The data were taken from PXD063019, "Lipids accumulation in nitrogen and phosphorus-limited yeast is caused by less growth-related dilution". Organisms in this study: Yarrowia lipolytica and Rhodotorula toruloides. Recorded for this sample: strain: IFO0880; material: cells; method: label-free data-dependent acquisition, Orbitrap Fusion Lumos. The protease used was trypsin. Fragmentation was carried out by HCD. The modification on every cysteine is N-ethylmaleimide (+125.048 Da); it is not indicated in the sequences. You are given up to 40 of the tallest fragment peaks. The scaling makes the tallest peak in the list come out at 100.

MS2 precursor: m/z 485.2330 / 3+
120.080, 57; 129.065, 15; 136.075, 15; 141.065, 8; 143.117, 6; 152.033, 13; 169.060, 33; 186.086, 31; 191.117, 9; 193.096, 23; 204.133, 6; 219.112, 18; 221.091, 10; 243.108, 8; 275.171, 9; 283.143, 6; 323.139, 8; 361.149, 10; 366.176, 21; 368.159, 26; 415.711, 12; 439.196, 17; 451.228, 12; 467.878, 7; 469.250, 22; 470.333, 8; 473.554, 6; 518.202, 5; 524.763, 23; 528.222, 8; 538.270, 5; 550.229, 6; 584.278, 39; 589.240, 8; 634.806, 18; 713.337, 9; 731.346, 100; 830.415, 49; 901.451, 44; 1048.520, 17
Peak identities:
mz,ion
204.13,y2
275.17,y3
469.25,y5
584.28,y6
731.35,y7
366.18,y7 2+
830.42,y8
415.71,y8 2+
901.45,y9
451.23,y9 2+
1048.52,y10
524.76,y10 2+
634.81,y12 2+
186.09,b2
243.11,b3
713.34,y7-H2O
169.06,b2-NH3
129.07,int(AG)
191.12,int(FA-CO)
193.10,int(GY-CO)
219.11,int(FA)
221.09,int(GY)
368.16,int(GYF)
439.20,int(GYFA)
120.08,imm F
136.08,imm Y
Peptide call: GQGYFAVFDGHAGK
Assignment confidence: 99%
Mods: none
Molecular formula: C67H92N18O19
Precursor mass error: -1.0 ppm
Intensity explained: 86%
Cleavages seen: 10 of 13
Precursor neutral mass: 1452.677 Da
Residues whose order the peaks leave open: G1-Q2, G10-H11, G13-K14